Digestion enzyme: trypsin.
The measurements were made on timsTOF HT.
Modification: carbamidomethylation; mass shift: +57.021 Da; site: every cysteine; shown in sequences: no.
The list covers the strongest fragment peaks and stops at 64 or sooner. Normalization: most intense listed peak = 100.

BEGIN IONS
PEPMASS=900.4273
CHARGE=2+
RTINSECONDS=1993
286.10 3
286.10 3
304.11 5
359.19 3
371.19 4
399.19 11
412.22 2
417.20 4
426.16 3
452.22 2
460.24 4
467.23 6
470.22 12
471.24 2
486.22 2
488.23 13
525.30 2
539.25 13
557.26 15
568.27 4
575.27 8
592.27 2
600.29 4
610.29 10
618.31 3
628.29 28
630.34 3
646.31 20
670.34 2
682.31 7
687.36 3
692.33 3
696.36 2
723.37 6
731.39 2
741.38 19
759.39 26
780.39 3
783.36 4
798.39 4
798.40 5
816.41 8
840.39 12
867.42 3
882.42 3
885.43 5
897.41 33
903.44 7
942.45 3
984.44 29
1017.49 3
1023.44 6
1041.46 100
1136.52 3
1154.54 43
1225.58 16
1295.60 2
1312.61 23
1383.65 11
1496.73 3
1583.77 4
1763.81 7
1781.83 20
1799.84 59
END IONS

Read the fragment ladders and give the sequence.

At charge 2+, a precursor m/z of 900.4273 gives a neutral mass of 1798.840 Da.

y series, read from the C-terminus, starting from water plus a proton (19.018):
y 467.23: +448.21 = an unresolved gap
y 568.27: +101.04 = T
y 682.31: +114.04 = N
y 783.36: +101.05 = T
y 840.39: +57.03 = G
y 897.41: +57.02 = G
y 984.44: +87.03 = S
y 1041.46: +57.02 = G
y 1154.54: +113.08 = L/I
y 1225.58: +71.04 = A
y 1312.61: +87.03 = S
y 1383.65: +71.04 = A
y 1496.73: +113.08 = L/I
y 1583.77: +87.04 = S
Difference between MH+ and the last y ion: 216.08 = maybe D + T, or E + S; order not shown

b series, read from the N-terminus, beginning at a proton (1.007):
b 304.11: +303.10 = an unresolved gap
b 417.20: +113.09 = L/I
b 488.23: +71.03 = A
b 575.27: +87.04 = S
b 646.31: +71.04 = A
b 759.39: +113.08 = L/I
b 816.41: +57.02 = G
b 903.44: +87.03 = S
b 1017.49: +114.05 = perhaps N, or G + G

Result: [216.08 Da]SLASALGSGGTNT[448.21 Da], incomplete where a mass is shown. L stands for leucine or isoleucine, which have the same mass.

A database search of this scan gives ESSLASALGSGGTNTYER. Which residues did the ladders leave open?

ES accounts for the 216.08 gap (calc. 216.075).
YER accounts for the 448.21 gap (calc. 448.207).
The whole peptide comes to 1798.833 Da, against 1798.840 measured.

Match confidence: 0.99
Labelled peaks:
- 286.10: b3-H2O
- 304.11: b3
- 359.19: int. SSLA
- 399.19: b4-H2O
- 417.20: b4
- 460.24: a5
- 467.23: y3
- 470.22: b5-H2O
- 488.23: b5
- 557.26: b6-H2O
- 568.27: y4
- 575.27: b6
- 618.31: a7
- 628.29: b7-H2O
- 646.31: b7
- 682.31: y5
- 692.33: y14^2
- 731.39: a8
- 741.38: b8-H2O
- 759.39: b8
- 783.36: y6
- 798.40: b9-H2O
- 816.41: b9
- 840.39: y7
- 885.43: b10-H2O
- 897.41: y8
- 903.44: b10
- 942.45: b11-H2O
- 984.44: y9
- 1017.49: b12
- 1023.44: y10-H2O
- 1041.46: y10
- 1154.54: y11
- 1225.58: y12
- 1312.61: y13
- 1383.65: y14
- 1496.73: y15
- 1583.77: y16
- 1799.84: p